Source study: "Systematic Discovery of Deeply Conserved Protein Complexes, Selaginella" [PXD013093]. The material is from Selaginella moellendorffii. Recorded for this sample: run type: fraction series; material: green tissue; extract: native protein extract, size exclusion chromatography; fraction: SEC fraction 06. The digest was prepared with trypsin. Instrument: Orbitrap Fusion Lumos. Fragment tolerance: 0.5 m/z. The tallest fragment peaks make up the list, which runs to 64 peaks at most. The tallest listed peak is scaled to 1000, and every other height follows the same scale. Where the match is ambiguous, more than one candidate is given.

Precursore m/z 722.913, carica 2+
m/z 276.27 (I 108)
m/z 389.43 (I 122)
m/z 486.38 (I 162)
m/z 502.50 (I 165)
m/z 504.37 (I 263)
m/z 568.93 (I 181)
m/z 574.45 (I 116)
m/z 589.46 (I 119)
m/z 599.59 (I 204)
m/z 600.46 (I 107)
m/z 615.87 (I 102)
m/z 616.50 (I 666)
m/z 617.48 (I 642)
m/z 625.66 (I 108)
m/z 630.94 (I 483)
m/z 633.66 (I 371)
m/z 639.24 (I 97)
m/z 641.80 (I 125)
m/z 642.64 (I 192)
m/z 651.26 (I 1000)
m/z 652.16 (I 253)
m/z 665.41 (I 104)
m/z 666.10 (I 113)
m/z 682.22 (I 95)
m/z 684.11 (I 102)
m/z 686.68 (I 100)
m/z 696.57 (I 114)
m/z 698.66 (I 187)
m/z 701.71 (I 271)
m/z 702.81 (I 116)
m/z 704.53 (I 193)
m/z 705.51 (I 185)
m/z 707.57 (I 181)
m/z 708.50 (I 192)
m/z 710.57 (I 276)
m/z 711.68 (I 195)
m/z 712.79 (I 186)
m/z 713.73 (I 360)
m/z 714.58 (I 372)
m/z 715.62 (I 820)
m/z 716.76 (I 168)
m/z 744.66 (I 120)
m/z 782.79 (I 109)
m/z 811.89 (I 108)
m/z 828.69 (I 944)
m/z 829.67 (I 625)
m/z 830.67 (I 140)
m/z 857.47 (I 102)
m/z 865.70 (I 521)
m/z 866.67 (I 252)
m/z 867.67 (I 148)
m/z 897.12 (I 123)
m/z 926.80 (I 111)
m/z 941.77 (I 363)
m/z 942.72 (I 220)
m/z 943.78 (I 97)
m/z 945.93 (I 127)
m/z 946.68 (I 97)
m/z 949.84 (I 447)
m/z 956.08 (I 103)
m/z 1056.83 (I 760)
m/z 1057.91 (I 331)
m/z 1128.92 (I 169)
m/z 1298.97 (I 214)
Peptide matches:
  FGAIDILVNNAGIK (confident)
Modifications: none | Calculated mass: 1443.8086 Da | Bonds covered: 9 of 13 | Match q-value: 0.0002 | Precursor neutral mass: 1443.811 Da | Residues whose order the peaks leave open: F1-A3, N10-A11, G12-I13
Annotation: 828.69 y8, 715.62 y7, 1056.83 y10, 616.50 y6, 941.77 y9, 713.73 precursor-H2O^2, 1057.91 y10 isotope, 504.37 b5, 942.72 y9 isotope, 1298.97 b13, 599.59 b6-H2O, 1128.92 b11, 716.76 y7 isotope, 502.50 y5, 486.38 b5-H2O, 389.43 b4, 589.46 a6, 276.27 b3, 600.46 b6-H2O isotope